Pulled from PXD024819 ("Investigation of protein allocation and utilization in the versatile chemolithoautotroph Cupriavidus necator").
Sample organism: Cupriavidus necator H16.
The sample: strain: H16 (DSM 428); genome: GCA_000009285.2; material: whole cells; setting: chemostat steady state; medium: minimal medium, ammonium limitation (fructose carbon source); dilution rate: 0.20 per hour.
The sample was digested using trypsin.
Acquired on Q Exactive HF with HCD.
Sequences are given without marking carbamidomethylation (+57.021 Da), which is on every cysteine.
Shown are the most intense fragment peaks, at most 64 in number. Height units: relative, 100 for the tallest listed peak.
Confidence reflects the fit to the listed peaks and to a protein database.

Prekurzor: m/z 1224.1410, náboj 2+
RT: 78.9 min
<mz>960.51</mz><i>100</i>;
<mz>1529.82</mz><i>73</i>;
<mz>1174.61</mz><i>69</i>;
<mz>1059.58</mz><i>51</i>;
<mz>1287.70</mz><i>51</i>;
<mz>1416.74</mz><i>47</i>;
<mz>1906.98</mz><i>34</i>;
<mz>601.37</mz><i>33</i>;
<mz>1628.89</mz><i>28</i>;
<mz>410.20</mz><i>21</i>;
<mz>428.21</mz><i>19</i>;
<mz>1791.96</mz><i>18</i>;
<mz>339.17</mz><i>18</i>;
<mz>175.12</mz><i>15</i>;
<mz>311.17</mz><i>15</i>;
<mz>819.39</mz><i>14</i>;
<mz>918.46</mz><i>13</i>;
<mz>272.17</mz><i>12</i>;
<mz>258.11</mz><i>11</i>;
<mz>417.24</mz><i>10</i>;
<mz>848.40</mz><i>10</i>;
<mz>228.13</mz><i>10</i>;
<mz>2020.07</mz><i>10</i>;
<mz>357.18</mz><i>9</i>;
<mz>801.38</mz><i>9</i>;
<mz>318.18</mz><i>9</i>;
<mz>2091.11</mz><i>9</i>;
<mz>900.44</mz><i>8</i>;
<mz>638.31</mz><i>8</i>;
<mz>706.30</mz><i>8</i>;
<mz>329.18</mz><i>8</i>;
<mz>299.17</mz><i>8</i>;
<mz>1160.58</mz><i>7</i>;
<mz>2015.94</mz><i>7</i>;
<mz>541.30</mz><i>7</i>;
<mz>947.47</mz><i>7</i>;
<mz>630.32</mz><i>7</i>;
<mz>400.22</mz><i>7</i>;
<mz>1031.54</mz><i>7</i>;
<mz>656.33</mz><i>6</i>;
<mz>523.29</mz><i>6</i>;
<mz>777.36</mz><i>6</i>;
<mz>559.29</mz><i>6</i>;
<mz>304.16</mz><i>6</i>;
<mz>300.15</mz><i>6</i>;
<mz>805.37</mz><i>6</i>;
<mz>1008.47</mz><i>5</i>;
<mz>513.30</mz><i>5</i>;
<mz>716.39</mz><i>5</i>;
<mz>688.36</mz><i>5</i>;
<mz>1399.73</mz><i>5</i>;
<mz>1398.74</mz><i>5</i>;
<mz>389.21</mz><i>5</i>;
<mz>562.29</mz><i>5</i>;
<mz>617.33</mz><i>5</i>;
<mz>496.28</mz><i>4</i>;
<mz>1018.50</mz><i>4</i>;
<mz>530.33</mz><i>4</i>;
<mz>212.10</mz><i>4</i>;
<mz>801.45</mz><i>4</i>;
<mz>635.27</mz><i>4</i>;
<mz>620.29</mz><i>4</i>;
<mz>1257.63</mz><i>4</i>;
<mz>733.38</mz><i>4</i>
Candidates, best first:
1. EAGVAIDYVLEIDVPFDAIIER | 0.99
Elemental formula: C112H175N25O36
Precursor error: +1.8 ppm
Intensity explained: 84%
Cleavages seen: 18 of 21
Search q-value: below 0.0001
From protein: Adenylate kinase (adk, Q0KE20)
Measured neutral mass: 2446.267 Da
Identified fragments:
ion	m/z
y1 +R	175.12
y2 +E	304.16
y3 +I	417.24
y4 +I	530.33
y5 +A	601.37
y6 +D	716.39
y8 +PF	960.51
y9 +V	1059.58
y10 +D	1174.61
y11 +I	1287.70
y12 +E	1416.74
y13 +L	1529.82
y14 +V	1628.89
y15 +Y	1791.96
y16 +D	1906.98
y17 +I	2020.07
y18 +A	2091.11
b3 +EAG	258.11
b4 +V	357.18
b5 +A	428.21
b6 +I	541.30
b7 +D	656.33
b8 +Y	819.39
b9 +V	918.46
b10 +L	1031.54
b11 +E	1160.58
y3-NH3	400.22
y4-NH3	513.30
y12-H2O	1398.74
b4-H2O	339.17
b5-H2O	410.20
b6-H2O	523.29
b7-H2O	638.31
b8-H2O	801.38
b9-H2O	900.44
a4	329.18
internal AGV	228.13
internal AGVA	299.17
internal AID	300.15
y12-H2O M+1	1399.73